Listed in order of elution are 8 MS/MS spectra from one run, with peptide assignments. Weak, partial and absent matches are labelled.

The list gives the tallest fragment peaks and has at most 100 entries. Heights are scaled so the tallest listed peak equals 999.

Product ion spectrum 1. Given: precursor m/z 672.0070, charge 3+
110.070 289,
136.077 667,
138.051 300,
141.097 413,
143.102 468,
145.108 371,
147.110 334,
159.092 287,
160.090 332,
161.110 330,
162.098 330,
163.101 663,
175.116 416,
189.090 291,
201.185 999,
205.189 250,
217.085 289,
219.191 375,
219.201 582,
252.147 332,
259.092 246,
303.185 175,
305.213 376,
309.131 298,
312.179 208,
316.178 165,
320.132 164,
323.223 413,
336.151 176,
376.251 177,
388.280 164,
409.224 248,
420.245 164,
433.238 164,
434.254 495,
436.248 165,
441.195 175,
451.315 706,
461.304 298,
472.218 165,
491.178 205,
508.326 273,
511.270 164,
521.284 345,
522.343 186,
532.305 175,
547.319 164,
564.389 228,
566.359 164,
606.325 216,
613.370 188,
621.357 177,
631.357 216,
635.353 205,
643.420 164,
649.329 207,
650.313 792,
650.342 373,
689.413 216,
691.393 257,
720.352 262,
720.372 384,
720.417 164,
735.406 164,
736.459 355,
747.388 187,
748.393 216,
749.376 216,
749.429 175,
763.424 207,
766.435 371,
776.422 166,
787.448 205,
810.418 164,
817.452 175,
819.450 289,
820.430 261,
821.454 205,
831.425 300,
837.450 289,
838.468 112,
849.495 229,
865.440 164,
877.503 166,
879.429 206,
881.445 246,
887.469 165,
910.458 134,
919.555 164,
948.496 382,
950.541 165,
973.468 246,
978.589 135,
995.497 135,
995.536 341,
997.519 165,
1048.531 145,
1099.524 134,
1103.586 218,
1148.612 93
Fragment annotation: y1 at 175.116 | y2 at 312.179 | y7 at 766.435 | y8 at 881.445 | y9 at 995.497 | y14++ at 747.388 | b1 at 434.254 | b2 at 521.284 | b3 at 650.342 | b4 at 763.424 | b5 at 820.430 | b6 at 948.496 | y5-NH3 at 635.353 | imm(H) at 110.070 | whole tag at 305.213
Proposed peptides:
- (itraq8)-ESEIGQANN(deam)GGNLLHR (confidence 98%)
Precursor error: -9.5 ppm
Backbone bonds with an ion: 11 of 15
Neutral mass: 2012.999 Da
Order taken from the database: G10-L14

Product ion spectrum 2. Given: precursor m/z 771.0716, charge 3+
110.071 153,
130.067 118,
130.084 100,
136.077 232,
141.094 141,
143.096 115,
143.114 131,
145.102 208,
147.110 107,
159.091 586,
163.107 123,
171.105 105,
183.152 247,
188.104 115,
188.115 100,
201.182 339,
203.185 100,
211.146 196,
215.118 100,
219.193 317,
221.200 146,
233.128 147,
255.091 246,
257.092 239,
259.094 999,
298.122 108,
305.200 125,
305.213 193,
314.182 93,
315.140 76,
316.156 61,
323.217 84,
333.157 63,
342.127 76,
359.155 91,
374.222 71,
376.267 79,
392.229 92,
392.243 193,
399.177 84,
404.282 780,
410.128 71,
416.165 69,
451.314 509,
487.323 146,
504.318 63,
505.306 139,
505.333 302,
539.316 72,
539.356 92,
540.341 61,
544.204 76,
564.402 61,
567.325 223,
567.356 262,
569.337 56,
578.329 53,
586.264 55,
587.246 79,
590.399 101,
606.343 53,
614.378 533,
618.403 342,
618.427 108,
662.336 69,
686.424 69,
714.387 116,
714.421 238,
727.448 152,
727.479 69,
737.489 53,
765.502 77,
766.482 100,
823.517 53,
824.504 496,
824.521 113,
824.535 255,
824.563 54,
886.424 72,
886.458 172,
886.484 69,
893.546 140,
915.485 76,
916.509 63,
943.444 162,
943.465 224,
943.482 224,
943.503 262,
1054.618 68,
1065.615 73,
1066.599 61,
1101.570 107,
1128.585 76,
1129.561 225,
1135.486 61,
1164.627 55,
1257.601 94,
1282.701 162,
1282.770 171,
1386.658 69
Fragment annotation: y1 at 451.314 | y2 at 614.378 | y3 at 727.479 | y4 at 824.521 | y6 at 1054.618 | b1 at 404.282 | b2 at 567.356 | b3 at 714.421 | b5 at 886.458 | b6 at 943.482 | b7 at 1129.561 | b8 at 1257.601 | b9 at 1386.658 | a2 at 539.356 | a3 at 686.424 | a6 at 915.485 | a7 at 1101.570 | internal QET at 359.155 | imm(Y) at 136.077 | imm(W) at 159.091 | whole tag at 305.213
Proposed peptides:
- (itraq8)-VYFGN(deam)GWQETPLYK(itraq8) (confidence 98%)
Precursor error: -9.3 ppm
Backbone bonds with an ion: 12 of 13
Neutral mass: 2310.193 Da
Order taken from the database: G4-N5

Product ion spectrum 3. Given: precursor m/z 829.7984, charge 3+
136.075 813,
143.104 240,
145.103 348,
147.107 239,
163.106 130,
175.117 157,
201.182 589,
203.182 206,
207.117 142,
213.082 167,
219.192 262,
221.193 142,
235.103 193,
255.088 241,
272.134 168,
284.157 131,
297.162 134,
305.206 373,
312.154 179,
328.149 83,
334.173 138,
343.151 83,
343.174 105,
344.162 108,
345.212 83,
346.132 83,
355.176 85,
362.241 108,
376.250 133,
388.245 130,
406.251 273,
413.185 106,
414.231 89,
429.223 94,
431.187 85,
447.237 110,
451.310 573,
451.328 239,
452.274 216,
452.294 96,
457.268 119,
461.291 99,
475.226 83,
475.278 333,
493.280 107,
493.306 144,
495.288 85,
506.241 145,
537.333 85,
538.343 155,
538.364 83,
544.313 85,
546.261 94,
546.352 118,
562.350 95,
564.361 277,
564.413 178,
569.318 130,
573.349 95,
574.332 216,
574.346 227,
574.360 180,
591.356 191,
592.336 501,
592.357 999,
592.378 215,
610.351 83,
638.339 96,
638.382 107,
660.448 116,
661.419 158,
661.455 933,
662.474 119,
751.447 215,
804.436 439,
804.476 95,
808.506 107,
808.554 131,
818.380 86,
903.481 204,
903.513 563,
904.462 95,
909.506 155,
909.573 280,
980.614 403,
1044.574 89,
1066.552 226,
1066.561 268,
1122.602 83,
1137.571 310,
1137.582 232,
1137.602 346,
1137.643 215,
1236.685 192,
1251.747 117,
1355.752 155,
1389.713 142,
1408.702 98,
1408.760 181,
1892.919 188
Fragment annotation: y1 at 451.310 | y2 at 564.413 | y3 at 661.455 | y5 at 909.573 | y6 at 980.614 | y9 at 1251.747 | b3 at 592.357 | b5 at 804.436 | b6 at 903.513 | b7 at 1066.561 | b8 at 1137.602 | b9 at 1236.685 | b11 at 1408.702 | b2-H2O at 475.278 | b3-H2O at 574.346 | a3 at 564.361 | internal VPN(deam) at 312.154 | imm(Y) at 136.075
Proposed peptides:
- (itraq8)-TSVPN(deam)VYAVGDVATFPLK(itraq8) (confidence 99%)
Precursor error: -6.0 ppm
Backbone bonds with an ion: 12 of 17
Protein: monodehydroascorbate reductase (NADH) (Ahy_A02g005596, A0A445E7N6)
Protein's organism: Arachis hypogaea
Neutral mass: 2486.373 Da
Order taken from the database: T1-V3, P4-N5, G10-D11, T14-F15

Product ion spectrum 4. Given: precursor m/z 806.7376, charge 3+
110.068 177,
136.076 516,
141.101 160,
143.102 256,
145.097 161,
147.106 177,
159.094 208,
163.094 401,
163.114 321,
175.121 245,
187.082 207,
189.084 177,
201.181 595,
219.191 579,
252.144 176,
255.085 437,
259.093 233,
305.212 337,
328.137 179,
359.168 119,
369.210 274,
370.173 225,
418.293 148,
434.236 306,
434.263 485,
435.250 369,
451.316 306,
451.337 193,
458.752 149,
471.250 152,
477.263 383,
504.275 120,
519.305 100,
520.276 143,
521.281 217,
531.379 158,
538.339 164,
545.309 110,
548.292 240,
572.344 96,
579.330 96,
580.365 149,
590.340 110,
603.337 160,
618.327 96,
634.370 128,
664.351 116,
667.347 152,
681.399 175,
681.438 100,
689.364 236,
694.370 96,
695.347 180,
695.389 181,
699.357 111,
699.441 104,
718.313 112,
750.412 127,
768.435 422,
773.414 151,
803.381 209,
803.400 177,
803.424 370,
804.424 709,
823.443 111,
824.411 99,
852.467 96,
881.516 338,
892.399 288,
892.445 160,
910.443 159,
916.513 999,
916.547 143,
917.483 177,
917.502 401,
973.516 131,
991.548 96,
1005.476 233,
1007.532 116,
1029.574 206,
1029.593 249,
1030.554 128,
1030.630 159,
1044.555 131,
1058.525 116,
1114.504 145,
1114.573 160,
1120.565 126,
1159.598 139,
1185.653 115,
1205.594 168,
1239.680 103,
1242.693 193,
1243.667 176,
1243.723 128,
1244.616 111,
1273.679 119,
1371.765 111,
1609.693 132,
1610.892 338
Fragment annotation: y1 at 175.121 | y8 at 892.399 | y9 at 1005.476 | y11 at 1205.594 | b2 at 477.263 | b3 at 548.292 | b6 at 910.443 | y4-NH3 at 471.250 | b6-H2O at 892.445 | whole tag at 305.212
Proposed peptides:
- (itraq8)-GDAFQSFGVSLLSSN(deam)DDVVR (confidence 35%)
Neutral mass: 2417.191 Da

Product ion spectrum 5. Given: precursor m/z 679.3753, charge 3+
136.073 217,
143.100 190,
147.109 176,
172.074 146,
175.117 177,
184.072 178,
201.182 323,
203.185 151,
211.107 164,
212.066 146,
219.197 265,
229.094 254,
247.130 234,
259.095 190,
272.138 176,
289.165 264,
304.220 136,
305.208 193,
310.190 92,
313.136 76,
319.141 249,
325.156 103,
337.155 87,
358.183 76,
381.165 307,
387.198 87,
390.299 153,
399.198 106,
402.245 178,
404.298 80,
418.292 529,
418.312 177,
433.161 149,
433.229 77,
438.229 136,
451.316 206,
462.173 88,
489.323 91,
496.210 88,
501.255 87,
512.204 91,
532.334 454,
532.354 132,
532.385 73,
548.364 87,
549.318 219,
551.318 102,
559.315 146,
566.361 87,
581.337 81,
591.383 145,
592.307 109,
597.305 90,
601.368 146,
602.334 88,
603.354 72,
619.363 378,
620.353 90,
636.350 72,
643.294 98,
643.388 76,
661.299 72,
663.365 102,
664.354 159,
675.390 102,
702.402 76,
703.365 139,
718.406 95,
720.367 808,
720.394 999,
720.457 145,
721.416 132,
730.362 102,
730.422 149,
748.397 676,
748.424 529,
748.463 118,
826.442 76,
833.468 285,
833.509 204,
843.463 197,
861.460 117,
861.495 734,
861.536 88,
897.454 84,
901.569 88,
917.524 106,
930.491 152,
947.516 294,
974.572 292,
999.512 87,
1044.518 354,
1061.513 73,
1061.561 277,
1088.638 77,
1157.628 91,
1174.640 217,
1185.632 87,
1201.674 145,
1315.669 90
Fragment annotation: y1 at 175.117 | y2 at 289.165 | y3 at 402.245 | y4 at 549.318 | y5 at 663.365 | y6 at 720.367 | y7 at 833.468 | y8 at 947.516 | y9 at 1061.561 | y10 at 1174.640 | b1 at 418.292 | b2 at 532.334 | b3 at 619.363 | b4 at 748.424 | b5 at 861.495 | b6 at 974.572 | b7 at 1088.638 | y2-NH3 at 272.138 | y6-NH3 at 703.365 | y8-NH3 at 930.491 | y9-NH3 at 1044.518 | y10-NH3 at 1157.628 | b3-H2O at 601.368 | b3-NH3 at 602.334 | b4-H2O at 730.422 | b8-NH3 at 1185.632 | a1 at 390.299 | a3 at 591.383 | a5 at 833.509 | internal GN at 172.074 | internal NN at 229.094 | internal GNF at 319.141 | internal NNLG at 399.198
Proposed peptides:
- (itraq8)-LNSELLNNLGNFINR at M+1 (confidence 99%)
Backbone bonds with an ion: 14 of 14
Neutral mass: 2035.104 Da (M+1 peak)
Order taken from the database: none

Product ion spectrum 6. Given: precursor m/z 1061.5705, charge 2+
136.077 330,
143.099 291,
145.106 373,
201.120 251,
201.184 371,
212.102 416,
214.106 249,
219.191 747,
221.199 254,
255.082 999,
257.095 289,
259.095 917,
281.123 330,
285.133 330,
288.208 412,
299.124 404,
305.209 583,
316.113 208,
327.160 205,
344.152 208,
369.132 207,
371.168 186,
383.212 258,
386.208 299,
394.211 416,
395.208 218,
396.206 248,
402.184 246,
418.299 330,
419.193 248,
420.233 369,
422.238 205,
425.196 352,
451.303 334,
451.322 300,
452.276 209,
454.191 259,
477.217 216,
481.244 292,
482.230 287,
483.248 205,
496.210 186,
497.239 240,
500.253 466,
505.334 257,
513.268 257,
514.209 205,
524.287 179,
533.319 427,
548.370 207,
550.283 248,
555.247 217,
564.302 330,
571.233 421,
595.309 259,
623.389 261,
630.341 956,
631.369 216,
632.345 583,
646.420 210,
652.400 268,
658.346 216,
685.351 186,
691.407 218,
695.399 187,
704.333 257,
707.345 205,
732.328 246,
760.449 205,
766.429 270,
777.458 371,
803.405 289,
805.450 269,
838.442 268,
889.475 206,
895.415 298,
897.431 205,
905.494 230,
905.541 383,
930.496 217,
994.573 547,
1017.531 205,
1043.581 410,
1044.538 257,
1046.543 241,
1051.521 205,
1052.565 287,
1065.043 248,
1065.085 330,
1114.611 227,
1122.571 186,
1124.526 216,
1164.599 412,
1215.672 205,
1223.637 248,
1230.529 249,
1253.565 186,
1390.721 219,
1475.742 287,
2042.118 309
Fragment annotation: y2 at 288.208 | y7 at 905.494 | y13 at 1475.742 | b1 at 420.233 | b2 at 533.319 | b3 at 646.420 | b4 at 760.449 | a2 at 505.334 | precursor-NH3++ at 1052.565 | whole tag at 305.209
Proposed peptides:
- (itraq8)-DLINNGGLDELVFELR at M+1 (confidence 45%)
Neutral mass: 2121.126 Da (M+1 peak)

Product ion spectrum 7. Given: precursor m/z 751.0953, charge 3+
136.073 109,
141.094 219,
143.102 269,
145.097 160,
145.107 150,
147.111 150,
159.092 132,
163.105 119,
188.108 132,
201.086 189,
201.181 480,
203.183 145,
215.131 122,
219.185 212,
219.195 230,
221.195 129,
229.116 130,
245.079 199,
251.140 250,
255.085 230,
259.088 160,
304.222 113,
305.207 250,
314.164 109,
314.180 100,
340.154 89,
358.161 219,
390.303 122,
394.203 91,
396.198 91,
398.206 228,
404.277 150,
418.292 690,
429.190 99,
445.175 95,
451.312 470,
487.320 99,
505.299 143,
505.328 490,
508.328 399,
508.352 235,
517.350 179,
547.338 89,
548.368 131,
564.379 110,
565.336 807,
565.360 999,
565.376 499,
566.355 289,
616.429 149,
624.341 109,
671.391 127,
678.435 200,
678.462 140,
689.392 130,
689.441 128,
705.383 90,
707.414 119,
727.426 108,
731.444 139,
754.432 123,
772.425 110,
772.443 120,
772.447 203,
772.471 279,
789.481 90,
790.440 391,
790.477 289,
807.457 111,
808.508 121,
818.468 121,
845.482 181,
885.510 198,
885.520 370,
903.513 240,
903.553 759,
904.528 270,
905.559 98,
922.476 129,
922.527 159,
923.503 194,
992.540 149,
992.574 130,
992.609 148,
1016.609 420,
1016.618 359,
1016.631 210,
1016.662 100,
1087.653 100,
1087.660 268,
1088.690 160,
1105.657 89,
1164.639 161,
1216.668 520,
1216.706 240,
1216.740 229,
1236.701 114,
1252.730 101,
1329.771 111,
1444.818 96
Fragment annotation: y1 at 451.312 | y3 at 565.360 | y4 at 678.435 | y6 at 922.527 | y8 at 1164.639 | b1 at 418.292 | b2 at 505.328 | b6 at 903.553 | b7 at 1016.631 | b8 at 1087.660 | b9 at 1216.706 | b10 at 1329.771 | b11 at 1444.818 | y5-H2O at 789.481 | b2-H2O at 487.320 | b4-H2O at 671.391 | b5-H2O at 772.447 | b6-H2O at 885.520 | a1 at 390.303 | internal ELN(deam) at 358.161
Proposed peptides:
- (itraq8)-LSPSTLLAELN(deam)EIGGK(itraq8) (confidence 98%)
Precursor error: -12.9 ppm
Backbone bonds with an ion: 11 of 15
Neutral mass: 2250.264 Da
Order taken from the database: P3-L6

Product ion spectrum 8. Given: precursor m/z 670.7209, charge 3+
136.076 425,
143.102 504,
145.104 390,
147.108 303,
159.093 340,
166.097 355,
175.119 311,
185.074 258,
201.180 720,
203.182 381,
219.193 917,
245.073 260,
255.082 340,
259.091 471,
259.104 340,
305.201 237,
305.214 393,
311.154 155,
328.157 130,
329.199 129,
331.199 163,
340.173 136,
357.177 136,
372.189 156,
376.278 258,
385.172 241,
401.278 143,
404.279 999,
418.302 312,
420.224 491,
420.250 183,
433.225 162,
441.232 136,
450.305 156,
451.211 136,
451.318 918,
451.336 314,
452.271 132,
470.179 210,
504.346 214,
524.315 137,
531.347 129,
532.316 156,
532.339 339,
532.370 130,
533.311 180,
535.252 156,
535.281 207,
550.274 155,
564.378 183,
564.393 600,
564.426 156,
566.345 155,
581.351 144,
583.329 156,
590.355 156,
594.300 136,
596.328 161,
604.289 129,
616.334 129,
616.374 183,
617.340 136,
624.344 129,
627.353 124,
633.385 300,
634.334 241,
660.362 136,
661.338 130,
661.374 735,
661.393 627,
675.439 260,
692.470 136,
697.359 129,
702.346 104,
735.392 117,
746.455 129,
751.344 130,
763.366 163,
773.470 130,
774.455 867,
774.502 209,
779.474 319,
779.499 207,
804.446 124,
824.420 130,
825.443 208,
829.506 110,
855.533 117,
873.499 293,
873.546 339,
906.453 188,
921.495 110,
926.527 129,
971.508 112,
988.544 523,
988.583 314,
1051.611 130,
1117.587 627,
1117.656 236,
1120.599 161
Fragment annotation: y1 at 451.318 | y2 at 564.393 | y3 at 692.470 | y4 at 779.499 | b1 at 404.279 | b2 at 532.339 | b3 at 661.374 | b4 at 774.455 | b5 at 873.546 | b6 at 988.544 | b7 at 1117.587 | y3-NH3 at 675.439 | b5-H2O at 855.533 | a1 at 376.278 | a2 at 504.346 | a3 at 633.385
Proposed peptides:
- (itraq8)-VQELVDELSQLK(itraq8) at M+1 (confidence 98%)
Backbone bonds with an ion: 11 of 11
Protein: NAB domain-containing protein (Ahy_A03g012801, A0A445DUA0)
Protein's organism: Arachis hypogaea
Neutral mass: 2009.141 Da (M+1 peak)
Order taken from the database: none

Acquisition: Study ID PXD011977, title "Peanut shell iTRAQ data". Organism: Arachis hypogaea. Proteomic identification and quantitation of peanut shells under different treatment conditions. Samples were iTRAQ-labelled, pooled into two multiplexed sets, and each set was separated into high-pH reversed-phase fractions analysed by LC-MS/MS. Recorded for this sample: run type: fraction series; material: shell; extract: high-pH reversed-phase peptide fraction; itraq channels: mixed treatment conditions. Proteins were cut into peptides with trypsin. Measured on TripleTOF 5600.